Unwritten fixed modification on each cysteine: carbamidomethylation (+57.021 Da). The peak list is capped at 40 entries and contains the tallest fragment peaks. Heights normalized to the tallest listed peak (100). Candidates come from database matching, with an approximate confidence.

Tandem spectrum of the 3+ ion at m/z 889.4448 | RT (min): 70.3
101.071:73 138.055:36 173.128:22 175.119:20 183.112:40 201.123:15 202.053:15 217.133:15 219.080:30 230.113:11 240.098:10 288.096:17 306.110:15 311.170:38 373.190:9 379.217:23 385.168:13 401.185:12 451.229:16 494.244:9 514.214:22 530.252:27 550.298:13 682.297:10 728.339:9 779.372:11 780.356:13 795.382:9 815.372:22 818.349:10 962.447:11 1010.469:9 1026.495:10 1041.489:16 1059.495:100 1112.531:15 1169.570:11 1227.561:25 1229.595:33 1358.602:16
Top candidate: VTQPTGEEPALSNLGLPFSSFDHSK[Label:13C(6)15N(2)]
Assignment confidence: probable, 90%
Runners-up: none found
PTMs: a heavy SILAC label on K25
Molecular formula: C112[13C]6H180N28[15N]2O40
Calculated monoisotopic mass: 2665.3115 Da
Precursor mass error: +0.4 ppm
Bond coverage: 10 of 24
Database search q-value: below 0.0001
From protein: Polycomb group RING finger protein 1 (PCGF1, Q9BSM1)
Protein positions: 135-159
Species: Homo sapiens
Order taken from the database: V1-T2, P4-A10, L11-L14, G15-L16, S20-F21, H23-K25
Fragment annotation: y(9) at 1059.495, imm Q at 101.071, b(2)-18 at 183.112, b(3)-18 at 311.170, y(11) at 1229.595, y(9)^2 at 530.252, y(3) at 379.217, y(7) at 815.372, a(2) at 173.128, PTGEE internal at 514.214, y(9)-18 at 1041.489, y(21)-17^2 at 1112.531, b(2) at 201.123, PTGE internal at 385.168, y(8) at 962.447, TQ internal at 230.113, y(22)^2 at 1169.570, y(6) at 728.339, b(10) at 1010.469, y(4) at 494.244

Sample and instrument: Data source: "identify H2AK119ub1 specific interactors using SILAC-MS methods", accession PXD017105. Sample: Homo sapiens. Proteins were digested with trypsin. Fragmentation was carried out by HCD, with Q Exactive as the instrument.